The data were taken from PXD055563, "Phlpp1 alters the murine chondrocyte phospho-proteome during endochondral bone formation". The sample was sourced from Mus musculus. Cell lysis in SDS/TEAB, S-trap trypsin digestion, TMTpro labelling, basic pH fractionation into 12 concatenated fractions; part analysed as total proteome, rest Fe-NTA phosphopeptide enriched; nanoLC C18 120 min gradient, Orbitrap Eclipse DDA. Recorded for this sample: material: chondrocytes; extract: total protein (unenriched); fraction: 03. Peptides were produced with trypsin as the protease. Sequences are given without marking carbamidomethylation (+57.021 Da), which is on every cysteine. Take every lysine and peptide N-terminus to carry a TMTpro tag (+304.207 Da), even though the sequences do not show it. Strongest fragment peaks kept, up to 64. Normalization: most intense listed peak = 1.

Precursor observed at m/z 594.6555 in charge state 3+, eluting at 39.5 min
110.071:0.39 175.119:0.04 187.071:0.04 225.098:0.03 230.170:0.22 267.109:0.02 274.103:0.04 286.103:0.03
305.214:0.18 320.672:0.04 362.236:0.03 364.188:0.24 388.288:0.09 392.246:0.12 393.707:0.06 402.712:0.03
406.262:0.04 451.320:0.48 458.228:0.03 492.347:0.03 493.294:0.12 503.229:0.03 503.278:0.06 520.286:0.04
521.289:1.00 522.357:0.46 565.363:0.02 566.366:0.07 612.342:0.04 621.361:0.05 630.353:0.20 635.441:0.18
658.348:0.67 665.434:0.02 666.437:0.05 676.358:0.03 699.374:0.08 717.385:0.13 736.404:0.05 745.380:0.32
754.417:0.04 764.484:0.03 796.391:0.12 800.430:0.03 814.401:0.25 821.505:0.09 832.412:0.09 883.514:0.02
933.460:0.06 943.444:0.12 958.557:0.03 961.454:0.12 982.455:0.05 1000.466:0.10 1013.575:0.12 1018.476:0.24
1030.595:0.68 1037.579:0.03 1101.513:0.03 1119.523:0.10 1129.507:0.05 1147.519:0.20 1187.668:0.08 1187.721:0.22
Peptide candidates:
1. SEHSSEGELAK	99%
Modifications: only the fixed ones; Chemical formula: C63[13C]14H126N16[15N]4O27; Calculated mass: 1780.9452 Da; Share of listed intensity explained: 71%; Backbone bonds with an ion: 10 of 10; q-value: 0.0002; Residues whose order the peaks leave open: none
Peaks accounted for: 110.071: Imm-H; 187.071: internal-EG; 225.098: internal-HS; 267.109: internal-EH; 274.103: internal-SEG; 305.214: intact tag; 320.672: b3-H2O^2; 364.188: b4-H2O^2; 392.246: b1; 451.320: y1; 493.294: a2; 503.278: b2-H2O; 521.289: b2; 522.357: y2; 630.353: a3; 635.441: y3; 658.348: b3; 717.385: a4; 745.380: b4; 764.484: y4; 814.401: b5-H2O; 821.505: y5; 832.412: b5; 933.460: a6; 943.444: b6-H2O; 961.454: b6; 1000.466: b7-H2O; 1018.476: b7; 1037.579: y7; 1119.523: a8; 1129.507: b8-H2O; 1147.519: b8